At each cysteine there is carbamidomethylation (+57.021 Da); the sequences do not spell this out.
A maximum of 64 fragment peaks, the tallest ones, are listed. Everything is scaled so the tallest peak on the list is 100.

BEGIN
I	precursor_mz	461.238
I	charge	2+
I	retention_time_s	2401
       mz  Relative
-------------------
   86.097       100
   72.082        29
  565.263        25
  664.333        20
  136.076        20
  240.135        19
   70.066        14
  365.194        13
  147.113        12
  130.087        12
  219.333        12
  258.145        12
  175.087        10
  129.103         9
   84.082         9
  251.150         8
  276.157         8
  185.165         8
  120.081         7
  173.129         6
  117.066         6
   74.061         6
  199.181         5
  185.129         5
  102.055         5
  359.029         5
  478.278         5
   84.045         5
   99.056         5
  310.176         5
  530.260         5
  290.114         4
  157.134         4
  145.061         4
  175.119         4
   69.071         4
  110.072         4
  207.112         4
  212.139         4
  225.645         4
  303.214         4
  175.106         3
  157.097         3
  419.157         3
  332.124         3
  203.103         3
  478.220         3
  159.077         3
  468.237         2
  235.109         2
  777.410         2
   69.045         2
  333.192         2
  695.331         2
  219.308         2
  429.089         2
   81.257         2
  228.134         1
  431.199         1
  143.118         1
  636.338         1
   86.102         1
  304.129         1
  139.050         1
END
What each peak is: 84.045 [imm(E-H2O)] | 84.082 [imm(K-NH3)] | 102.055 [imm(E)] | 129.103 [y1-H2O] | 130.087 [y1-NH3] | 147.113 [y1] | 240.135 [b2-H2O] | 258.145 [b2] | 276.157 [y2] | 664.333 [y5]
Best hit: KEMEKEK, 55%; anything else, 45%

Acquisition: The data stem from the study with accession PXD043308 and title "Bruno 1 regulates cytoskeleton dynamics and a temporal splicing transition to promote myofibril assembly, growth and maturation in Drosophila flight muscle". Derived from Drosophila melanogaster. Recorded for this sample: material: flight muscle. Cleaved with trypsin. The peptide ions were fragmented by HCD; the mass spectrometer was Q Exactive HF.